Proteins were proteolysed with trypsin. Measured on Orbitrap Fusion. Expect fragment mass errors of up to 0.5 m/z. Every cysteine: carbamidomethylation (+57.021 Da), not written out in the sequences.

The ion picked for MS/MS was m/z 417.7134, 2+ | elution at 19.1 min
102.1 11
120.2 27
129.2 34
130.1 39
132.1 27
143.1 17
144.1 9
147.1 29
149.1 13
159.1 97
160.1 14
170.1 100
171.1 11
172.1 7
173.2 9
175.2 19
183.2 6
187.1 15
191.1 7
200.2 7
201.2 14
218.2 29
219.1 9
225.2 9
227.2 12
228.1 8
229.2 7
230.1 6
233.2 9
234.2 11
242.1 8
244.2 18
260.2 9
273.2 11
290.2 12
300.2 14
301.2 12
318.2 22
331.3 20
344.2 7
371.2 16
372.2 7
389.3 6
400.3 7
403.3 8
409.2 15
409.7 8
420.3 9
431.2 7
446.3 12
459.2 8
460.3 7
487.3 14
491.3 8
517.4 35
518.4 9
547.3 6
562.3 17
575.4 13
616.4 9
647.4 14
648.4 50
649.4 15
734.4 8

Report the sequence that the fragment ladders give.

Converting the precursor at m/z 417.7134 (2+) to neutral mass gives 833.412 Da.

y ions, from the C-terminus, starting at water plus a proton (19.018):
y1 147.1: +128.1 = K/Q
y2 218.2: +71.1 = A
y3 331.3: +113.1 = L/I
y4 446.3: +115.0 = D
y5 517.4: +71.1 = A
y6 648.4: +131.0 = M
What is left from the last y ion to MH+: 186.0 = W

b-ion ladder, read starting at the N-terminus, from a single proton (1.007):
b2 318.2: +317.2 = maybe M + W; order not shown
b3 389.3: +71.1 = A

Peptide matched to the spectrum: WMADLAK, computed mass 833.411 Da. The masses do not tell L from I or K from Q, so that choice is not read from the ladders.

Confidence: 0.99
Interpreted peaks:
129.2	y_1-H2O+
130.1	y_1-NH3+
147.1	y_1+
200.2	y_2-H2O+
201.2	y_2-NH3+
218.2	y_2+
290.2	a_2+
300.2	b_2-H2O+
318.2	b_2+
331.3	y_3+
371.2	b_3-H2O+
389.3	b_3+
446.3	y_4+
517.4	y_5+
518.4	y_5+ isotope
648.4	y_6+
649.4	y_6+ isotope